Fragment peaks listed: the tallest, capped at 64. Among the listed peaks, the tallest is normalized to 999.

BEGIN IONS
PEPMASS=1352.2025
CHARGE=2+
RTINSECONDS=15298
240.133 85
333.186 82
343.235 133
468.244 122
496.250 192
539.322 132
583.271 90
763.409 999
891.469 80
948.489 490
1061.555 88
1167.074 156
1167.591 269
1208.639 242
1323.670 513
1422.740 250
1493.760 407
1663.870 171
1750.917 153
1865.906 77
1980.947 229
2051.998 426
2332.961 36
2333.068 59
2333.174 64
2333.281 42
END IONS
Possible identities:
1. ISGLPALADDSGLAVDFLGGAPGIYSAR (prob. 75%)
2. LSGLPALADDSGLAVDFLGGAPGIYSAR (prob. 25%)
Annotation for the leading candidate: y3 (333.186), y4 (496.250), y7 (763.409), y9 (891.469), y10 (948.489), y11 (1061.555), y12 (1208.639), y13 (1323.670), y14 (1422.740), y15 (1493.760), y17 (1663.870), y18 (1750.917), y19 (1865.906), y20 (1980.947), y21 (2051.998), y24 (2333.174), y24^2+ (1167.074), b6 (539.322), b3-H2O (240.133), internal-PALAD (468.244), internal-PALADD (583.271)

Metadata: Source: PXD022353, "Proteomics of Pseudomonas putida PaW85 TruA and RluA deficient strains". The sample comes from Pseudomonas putida KT2440. Experimental condition: strain: PaW85 (KT2440 isogenic); material: whole cells; genotype: rluA deletion; medium: M9 glucose + casamino acids; time: mid-log phase. Protease for the digest: trypsin. The mass spectrometer used for acquisition was LTQ Orbitrap XL.